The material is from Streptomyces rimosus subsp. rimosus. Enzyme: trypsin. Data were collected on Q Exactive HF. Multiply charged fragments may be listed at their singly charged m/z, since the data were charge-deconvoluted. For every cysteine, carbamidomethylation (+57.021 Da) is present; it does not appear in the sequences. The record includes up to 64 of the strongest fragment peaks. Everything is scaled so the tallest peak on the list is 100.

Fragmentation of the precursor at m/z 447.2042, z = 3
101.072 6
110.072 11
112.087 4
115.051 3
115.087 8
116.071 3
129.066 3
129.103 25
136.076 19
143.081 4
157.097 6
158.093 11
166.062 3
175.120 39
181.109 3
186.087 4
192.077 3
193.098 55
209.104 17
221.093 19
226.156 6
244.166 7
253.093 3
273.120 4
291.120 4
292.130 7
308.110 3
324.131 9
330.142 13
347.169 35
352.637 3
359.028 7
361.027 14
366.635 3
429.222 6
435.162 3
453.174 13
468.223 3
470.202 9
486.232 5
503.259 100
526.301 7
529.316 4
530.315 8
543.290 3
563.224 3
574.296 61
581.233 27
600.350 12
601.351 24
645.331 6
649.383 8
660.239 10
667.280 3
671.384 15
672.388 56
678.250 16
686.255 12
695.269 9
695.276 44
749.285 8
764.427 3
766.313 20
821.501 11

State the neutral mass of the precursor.
First m/z − 1.00728, then × 3: 1338.591 Da.

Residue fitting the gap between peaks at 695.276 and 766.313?
Gap: 71.037 | Match: alanine (A) | Residue mass: 71.037

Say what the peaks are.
{"y1 +R": 175.12, "y3 +GD": 347.17, "y5 +GV": 503.26, "y6 +A": 574.30, "y7 +A": 645.33, "b2 +AH": 209.10, "b3 +D": 324.13, "b4 +E": 453.17, "b5 +Q": 581.23, "b5++": 291.12, "b6 +N": 695.28, "b7 +A": 766.31, "y1-NH3": 158.09, "y2-NH3": 273.12, "y3-NH3": 330.14, "y5-NH3": 486.23, "b4-H2O": 435.16, "b5-H2O": 563.22, "b6-NH3": 678.25, "b7-NH3": 749.29, "a2": 181.11, "a6": 667.28, "int. AA-CO": 115.09, "int. AG": 129.07, "int. GV-CO": 129.10, "int. AA": 143.08, "int. GV": 157.10, "int. NA": 186.09, "int. HD": 253.09, "imm(Q)": 101.07, "imm(H)": 110.07, "imm(R-NH3)": 112.09}

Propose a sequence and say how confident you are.
AHDEQNAAGVGDR 99%